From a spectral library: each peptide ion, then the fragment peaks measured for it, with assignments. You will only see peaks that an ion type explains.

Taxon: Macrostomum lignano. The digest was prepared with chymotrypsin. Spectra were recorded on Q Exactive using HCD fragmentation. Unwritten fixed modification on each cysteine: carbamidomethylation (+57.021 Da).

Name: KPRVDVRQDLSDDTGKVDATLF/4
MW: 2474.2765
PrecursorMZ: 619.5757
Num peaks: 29
120.081 100 immonium F
159.076 4 internal-TG
166.086 93 y1
186.124 3 internal-GK
187.071 4 internal-DA
187.144 6 internal-TL-CO
215.103 6 internal-VD
215.139 3 internal-TL
270.108 7 internal-DAT-H2O
279.170 10 y2
286.139 2 internal-VDA
288.119 4 internal-DAT
547.807 12 b9^2
596.351 27 b5
637.340 6 b17^3
647.863 2 b11^2
675.683 11 b18^3
699.361 3 b19^3
705.379 11 b12^2
762.892 20 b13^2
804.413 3 b14-H2O^2
813.416 5 b14^2
832.916 2 b15-H2O^2
833.420 3 b15-NH3^2
841.926 24 b15^2
905.973 15 b16^2
946.502 3 b17-H2O^2
955.507 3 b17^2
1013.020 8 b18^2
Probability: 0.99

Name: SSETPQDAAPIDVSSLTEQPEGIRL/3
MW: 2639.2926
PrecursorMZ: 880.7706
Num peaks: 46
101.071 10 immonium Q
102.055 14 immonium E
147.076 12 a2
157.061 11 b2-H2O
175.071 17 b2
183.149 18 internal-PI-CO
187.071 7 internal-DA
187.108 13 internal-VS
203.103 8 internal-ET-CO
211.144 9 internal-PI
213.087 11 internal-ET-H2O
226.119 21 internal-PQ
231.098 21 internal-ET
244.092 7 internal-QD
258.108 9 internal-EQ
271.177 6 y2-NH3
284.124 11 internal-PEG
286.103 22 b3-H2O
288.203 47 y2
304.113 10 b3
326.171 54 internal-PID
341.146 37 internal-PQD
342.705 13 y6^2
359.155 12 internal-TEQ
387.151 12 b4-H2O
397.208 9 internal-APID
397.728 7 y7-H2O^2
405.161 27 b4
412.182 14 internal-PQDA
425.239 14 internal-PIDV
458.309 25 y4
483.220 19 internal-PQDAA
512.270 6 internal-PIDVS
587.350 7 y5
667.377 6 y6-NH3
684.404 100 y6
795.431 9 y7-NH3
812.463 29 y7
816.334 7 b8
869.365 14 b9-H2O
887.374 20 b9
941.506 24 y8
1042.552 34 y9
1155.634 6 y10
1242.660 8 y11
1329.691 6 y12
Probability: 0.99

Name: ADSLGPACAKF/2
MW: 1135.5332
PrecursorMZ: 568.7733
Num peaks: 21
120.081 67 immonium F
133.043 10 immonium C(cam)
159.076 34 a2
166.086 31 y1
187.071 77 b2
226.119 10 internal-GPA
256.093 78 b3-H2O
274.103 83 b3
294.181 29 y2
329.128 23 internal-PAC
347.173 20 y6^2
360.170 12 internal-CAK
365.217 15 y3
375.684 14 y7^2
386.148 13 internal-GPAC
400.165 20 internal-PACA
525.248 24 y4
528.259 14 internal-PACAK
693.339 44 y6
750.360 100 y7
950.475 11 y9
Probability: 0.99

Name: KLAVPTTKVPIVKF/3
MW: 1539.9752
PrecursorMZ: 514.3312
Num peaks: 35
101.107 14 a1
120.081 84 immonium F
166.086 43 y1
197.129 11 y3^2
214.191 8 a2
224.176 12 b2-H2O
225.160 12 b2-NH3
242.186 15 b2
277.155 18 y2-NH3
282.145 18 internal-PTT-H2O
294.181 100 y2
296.197 17 b3-NH3
300.155 12 internal-PTT
302.197 29 y5^2
310.212 56 internal-VPI
313.223 7 b3
384.296 23 a4
393.249 27 y3
395.265 15 b4-NH3
409.280 8 internal-VPIV
412.292 56 b4
428.250 39 internal-PTTK
438.307 24 internal-KVPI
460.799 8 b9-H2O^2
469.805 10 b9^2
527.319 33 internal-PTTKV
565.354 16 y10^2
603.386 67 y5
610.394 7 b6
693.428 7 b7-H2O
702.454 10 y6
711.442 14 b7
839.534 9 b8
938.607 8 b9
1129.696 7 y10
Probability: 0.99